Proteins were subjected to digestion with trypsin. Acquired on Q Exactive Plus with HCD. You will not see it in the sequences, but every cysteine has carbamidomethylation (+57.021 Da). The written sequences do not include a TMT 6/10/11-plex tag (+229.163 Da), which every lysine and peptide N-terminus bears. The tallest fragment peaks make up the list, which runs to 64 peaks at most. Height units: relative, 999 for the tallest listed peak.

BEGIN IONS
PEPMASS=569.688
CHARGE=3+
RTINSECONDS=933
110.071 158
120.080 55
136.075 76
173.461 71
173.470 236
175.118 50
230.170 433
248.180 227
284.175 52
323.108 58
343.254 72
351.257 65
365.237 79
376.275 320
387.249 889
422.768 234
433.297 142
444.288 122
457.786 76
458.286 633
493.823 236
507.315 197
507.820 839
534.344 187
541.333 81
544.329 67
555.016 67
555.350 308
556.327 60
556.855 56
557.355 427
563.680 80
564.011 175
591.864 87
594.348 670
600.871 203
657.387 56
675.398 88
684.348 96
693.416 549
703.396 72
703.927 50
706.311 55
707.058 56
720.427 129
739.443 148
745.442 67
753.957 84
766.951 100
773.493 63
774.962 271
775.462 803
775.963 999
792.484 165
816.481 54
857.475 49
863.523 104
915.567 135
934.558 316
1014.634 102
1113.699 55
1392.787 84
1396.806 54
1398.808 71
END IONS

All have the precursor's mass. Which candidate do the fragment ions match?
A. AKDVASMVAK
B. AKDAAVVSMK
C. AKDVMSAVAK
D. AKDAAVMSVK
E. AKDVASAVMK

Answer: B

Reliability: confident, 99%
Fragment matches: [(230.17, "whole tag"), (376.28, "y1"), (387.25, "b3 2+"), (422.77, "b4 2+"), (458.29, "b5 2+"), (507.32, "y2"), (507.82, "b6 2+"), (544.33, "internal KDA"), (557.36, "b7 2+"), (563.68, "precursor-H2O 3+"), (564.01, "precursor-NH3 3+"), (591.86, "b8-H2O 2+"), (594.35, "y3"), (600.87, "b8 2+"), (657.39, "b9-H2O 2+"), (693.42, "y4"), (703.93, "y9 2+"), (773.49, "b3"), (775.46, "y5-NH3"), (792.48, "y5"), (863.52, "y6"), (915.57, "b5"), (934.56, "y7"), (1014.63, "b6"), (1113.70, "b7")]